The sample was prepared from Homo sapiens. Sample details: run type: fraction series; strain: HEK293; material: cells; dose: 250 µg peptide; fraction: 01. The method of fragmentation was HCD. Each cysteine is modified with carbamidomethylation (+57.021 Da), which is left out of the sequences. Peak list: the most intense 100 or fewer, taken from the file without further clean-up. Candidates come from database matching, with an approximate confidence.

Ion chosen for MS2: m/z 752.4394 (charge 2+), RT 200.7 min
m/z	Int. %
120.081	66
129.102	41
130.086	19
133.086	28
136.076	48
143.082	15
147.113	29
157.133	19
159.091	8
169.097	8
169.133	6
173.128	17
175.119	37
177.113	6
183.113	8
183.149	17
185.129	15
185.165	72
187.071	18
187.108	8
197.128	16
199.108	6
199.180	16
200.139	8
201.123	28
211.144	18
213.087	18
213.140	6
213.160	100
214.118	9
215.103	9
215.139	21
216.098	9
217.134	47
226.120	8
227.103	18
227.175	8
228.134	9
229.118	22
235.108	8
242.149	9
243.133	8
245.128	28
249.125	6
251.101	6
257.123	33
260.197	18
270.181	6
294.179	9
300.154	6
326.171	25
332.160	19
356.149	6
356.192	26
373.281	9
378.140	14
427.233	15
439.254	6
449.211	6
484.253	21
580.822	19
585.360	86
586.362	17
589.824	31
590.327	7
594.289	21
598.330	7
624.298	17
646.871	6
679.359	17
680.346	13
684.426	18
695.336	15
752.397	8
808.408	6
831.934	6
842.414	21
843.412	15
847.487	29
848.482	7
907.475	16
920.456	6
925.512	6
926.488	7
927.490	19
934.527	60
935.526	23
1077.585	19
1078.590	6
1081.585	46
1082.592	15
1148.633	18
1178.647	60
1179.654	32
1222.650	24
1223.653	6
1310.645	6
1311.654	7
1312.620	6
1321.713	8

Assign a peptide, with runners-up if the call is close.
LVLPFSYVPDILK, probability 99%

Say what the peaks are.
147.113 = y1, 260.197 = y2, 373.281 = y3, 585.360 = y5, 684.426 = y6, 847.487 = y7, 934.527 = y8, 1081.585 = y9, 1178.647 = y10, 589.824 = y10(2+), 213.160 = b2, 129.102 = y1-H2O, 130.086 = y1-NH3, 580.822 = y10-H2O(2+), 185.165 = a2, 326.171 = internal PDI, 332.160 = internal PFS, 439.254 = internal PDIL, 594.289 = internal PFSYV, 120.081 = imm(F), 136.076 = imm(Y), 586.362 = y5 M+1, 590.327 = y10(2+) M+1, 935.526 = y8 M+1, 1082.592 = y9 M+1, 1179.654 = y10 M+1